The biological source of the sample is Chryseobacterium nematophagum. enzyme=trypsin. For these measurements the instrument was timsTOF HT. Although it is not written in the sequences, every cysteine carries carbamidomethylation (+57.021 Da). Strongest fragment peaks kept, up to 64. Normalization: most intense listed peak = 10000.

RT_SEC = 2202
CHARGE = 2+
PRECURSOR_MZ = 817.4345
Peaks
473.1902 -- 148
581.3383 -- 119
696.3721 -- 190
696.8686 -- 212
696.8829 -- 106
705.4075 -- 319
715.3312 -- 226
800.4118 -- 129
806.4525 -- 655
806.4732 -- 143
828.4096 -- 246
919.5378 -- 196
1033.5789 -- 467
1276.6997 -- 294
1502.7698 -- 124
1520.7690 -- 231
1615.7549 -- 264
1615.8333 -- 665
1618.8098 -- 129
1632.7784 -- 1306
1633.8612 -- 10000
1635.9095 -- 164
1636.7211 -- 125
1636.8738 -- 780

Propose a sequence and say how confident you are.
IEDDKNITGFVINR [0.99]

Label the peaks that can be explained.
705.4075 (y6), 806.4525 (y7), 919.5378 (y8), 1033.5789 (y9), 581.3383 (y10²⁺), 1276.6997 (y11), 696.3721 (y12²⁺), 1520.7690 (y13), 473.1902 (b4), 715.3312 (b6), 828.4096 (b7), 1502.7698 (y13-H2O), 800.4118 (a7), 1633.8612 (p), 696.8686 (y12²⁺ iso1)

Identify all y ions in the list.
y6, y7, y8, y9, y10, y11, y12 and y13.

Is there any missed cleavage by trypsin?
Yes; the enzyme missed 1, after K5.

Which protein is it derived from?
Acyl-CoA dehydrogenase (D1631_10500, A0A3M7TGD4), residues 200 to 213; number of other genes with the same peptide: 1.

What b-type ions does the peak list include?
b4, b6 and b7.